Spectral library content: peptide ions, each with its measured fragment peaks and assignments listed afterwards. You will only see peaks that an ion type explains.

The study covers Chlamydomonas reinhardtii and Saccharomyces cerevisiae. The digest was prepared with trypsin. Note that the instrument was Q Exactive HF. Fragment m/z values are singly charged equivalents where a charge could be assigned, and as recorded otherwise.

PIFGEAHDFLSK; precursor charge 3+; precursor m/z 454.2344
[110.072,17%] (imm(H))
[120.081,100%] (imm(F))
[129.102,51%] (y1-H2O)
[130.087,29%] (y1-NH3)
[147.113,41%] (y1)
[183.150,90%] (a2)
[211.145,24%] (b2)
[216.135,8%] (y2-H2O)
[234.146,25%] (y2)
[334.141,8%] (int(FGE))
[347.229,6%] (y3)
[409.213,8%] (y7++)
[494.298,8%] (y4)
[609.324,15%] (y5)
[746.382,22%] (y6)
[817.427,8%] (y7)
[867.398,8%] (b8)
[1003.484,39%] (y9)
[1150.555,41%] (y10)
Reliability: very strong, 99%

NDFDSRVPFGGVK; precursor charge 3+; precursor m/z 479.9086
[120.081,52%] (imm(F))
[129.102,64%] (y1-H2O)
[130.087,33%] (y1-NH3)
[147.113,53%] (y1)
[202.083,16%] (a2)
[230.077,19%] (b2)
[302.677,8%] (y6++)
[359.167,8%] (int(DSR))
[360.225,18%] (y4)
[507.293,14%] (y5)
[604.346,36%] (y6)
[604.825,28%] (y11++)
[946.547,100%] (y9)
[1061.573,65%] (y10)
[1323.662,22%] (y12)
Reliability: very strong, 99%

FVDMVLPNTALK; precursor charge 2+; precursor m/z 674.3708
[120.081,87%] (imm(F))
[129.103,10%] (y1-H2O)
[130.087,3%] (y1-NH3)
[147.113,7%] (y1)
[212.103,3%] (int(PN))
[216.099,7%] (int(NT))
[219.081,6%] (int(DM-CO))
[219.150,100%] (a2)
[247.076,10%] (int(DM))
[247.144,29%] (b2)
[295.139,4%] (int(PNT-H2O))
[313.151,9%] (int(PNT))
[346.143,19%] (int(VDM))
[362.171,58%] (b3)
[384.186,11%] (int(PNTA))
[432.281,4%] (y4)
[465.214,4%] (a4)
[493.213,7%] (b4)
[497.272,14%] (int(PNTAL))
[625.364,4%] (y6-H2O)
[643.378,77%] (y6)
[756.461,44%] (y7)
[855.532,18%] (y8)
[1101.597,36%] (y10)
Reliability: very strong, 99%

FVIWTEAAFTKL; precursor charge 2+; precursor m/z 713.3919
[120.081,55%] (imm(F))
[132.102,2%] (y1)
[159.092,15%] (imm(W))
[212.140,3%] (int(TK-H2O))
[219.150,100%] (a2)
[230.150,14%] (int(TK))
[247.144,95%] (b2)
[260.197,13%] (y2)
[272.125,2%] (int(EAA))
[272.176,12%] (int(IW-CO))
[288.134,4%] (int(WT))
[300.171,13%] (int(IW))
[302.133,5%] (int(TEA))
[360.229,11%] (b3)
[361.244,12%] (y3)
[373.173,6%] (int(TEAA))
[377.217,3%] (int(FTK))
[391.198,4%] (int(AAFT))
[417.180,2%] (int(WTE))
[419.193,3%] (int(EAAF))
[488.213,4%] (int(WTEA))
[508.312,14%] (y4)
[546.308,3%] (b4)
[579.351,9%] (y5)
[650.388,12%] (y6)
[779.431,11%] (y7)
[862.466,2%] (y8-H2O)
[880.479,39%] (y8)
[1048.545,7%] (y9-H2O)
[1066.556,38%] (y9)
[1179.645,20%] (y10)
Reliability: very strong, 99%